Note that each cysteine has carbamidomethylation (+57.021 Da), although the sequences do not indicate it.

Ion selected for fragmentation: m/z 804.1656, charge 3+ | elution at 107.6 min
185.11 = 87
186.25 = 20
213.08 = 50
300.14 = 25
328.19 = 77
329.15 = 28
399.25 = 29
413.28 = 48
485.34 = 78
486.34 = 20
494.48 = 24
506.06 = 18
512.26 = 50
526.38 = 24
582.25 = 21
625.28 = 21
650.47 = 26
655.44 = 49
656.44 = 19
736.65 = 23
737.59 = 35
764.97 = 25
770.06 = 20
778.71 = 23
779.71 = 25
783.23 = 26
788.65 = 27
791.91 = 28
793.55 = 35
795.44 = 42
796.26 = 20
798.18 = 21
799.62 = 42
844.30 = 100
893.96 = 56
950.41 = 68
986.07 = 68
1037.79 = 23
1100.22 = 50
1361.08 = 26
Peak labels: 844.30 -> y18^2+, 185.11 -> a2, 485.34 -> y5, 328.19 -> b3, 950.41 -> y20^2+, 986.07 -> y21^2+, 893.96 -> y19^2+, 512.26 -> b5, 213.08 -> b2, 655.44 -> y7, 413.28 -> a4 or b8^2+, 793.55 -> y17^2+, 300.14 -> a3 or y6^2+, 526.38 -> b10^2+, 1037.79 -> y11, 798.18 -> parent-H2O^3+, 625.28 -> b6, 486.34 -> y5 M+1, 656.44 -> y7 M+1
Plausible peptides:
  IVDLALVTILAGGHGLLVGLPGLAK (0.99)
Molecular formula: C113H196N28O29
Calculated mass: 2409.4723 Da
Explained intensity: 61%
Bonds covered: 11 of 24
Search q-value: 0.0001
Observed mass: 2409.475 Da

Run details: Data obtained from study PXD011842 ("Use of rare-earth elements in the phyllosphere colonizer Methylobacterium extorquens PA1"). The origin of the sample is Methylorubrum extorquens PA1. Conditions of this sample: strain: PA1; material: bacterial cells; setting: in planta (Arabidopsis thaliana phyllosphere). Cleaved with trypsin. MS/MS on Orbitrap Fusion, fragmentation by HCD. The fragment scans are low resolution (about ±0.5 m/z).